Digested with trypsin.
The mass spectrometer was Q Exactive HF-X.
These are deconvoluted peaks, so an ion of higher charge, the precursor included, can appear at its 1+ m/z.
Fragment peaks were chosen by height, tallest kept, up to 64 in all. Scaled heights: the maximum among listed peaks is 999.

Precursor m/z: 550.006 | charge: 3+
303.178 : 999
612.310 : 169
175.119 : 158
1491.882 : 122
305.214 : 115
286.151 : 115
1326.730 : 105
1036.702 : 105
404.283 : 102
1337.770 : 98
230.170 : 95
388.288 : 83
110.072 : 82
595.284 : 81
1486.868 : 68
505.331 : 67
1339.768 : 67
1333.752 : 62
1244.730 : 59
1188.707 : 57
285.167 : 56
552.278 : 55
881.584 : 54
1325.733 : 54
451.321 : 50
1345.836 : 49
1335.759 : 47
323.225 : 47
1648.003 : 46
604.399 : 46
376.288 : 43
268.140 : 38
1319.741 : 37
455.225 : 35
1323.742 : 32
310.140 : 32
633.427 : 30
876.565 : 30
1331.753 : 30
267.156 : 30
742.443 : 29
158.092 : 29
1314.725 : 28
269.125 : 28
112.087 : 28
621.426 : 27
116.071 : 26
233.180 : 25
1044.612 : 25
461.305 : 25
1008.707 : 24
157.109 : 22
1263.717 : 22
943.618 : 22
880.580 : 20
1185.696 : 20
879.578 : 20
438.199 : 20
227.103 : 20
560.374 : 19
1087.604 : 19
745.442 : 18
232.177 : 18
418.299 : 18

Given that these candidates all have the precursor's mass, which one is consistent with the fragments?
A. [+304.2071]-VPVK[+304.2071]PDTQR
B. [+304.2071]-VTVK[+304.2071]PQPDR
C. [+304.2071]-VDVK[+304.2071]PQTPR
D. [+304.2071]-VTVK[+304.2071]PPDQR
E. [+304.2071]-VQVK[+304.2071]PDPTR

[+304.2071]-VTVK[+304.2071]PPDQR, candidate D. The counts of b and y ions that match are 5 for A, 8 for B, 3 for C, 10 for D and 3 for E.

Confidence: 99%
Assigned peaks:
112.087,imm. R-17
157.109,y1-18
158.092,y1-17
175.119,y1
285.167,y2-18
286.151,y2-17
303.178,y2
305.214,tag ion
310.140,int PPD
376.288,a1
404.283,b1
438.199,int PPDQ
505.331,b2
595.284,y5-17
604.399,b3
612.310,y5
633.427,int TVK[+304.2071]
742.443,int K[+304.2071]PPD
1008.707,a4
1036.702,b4
1044.612,y6
1244.730,y8
1345.836,b7
1648.003,p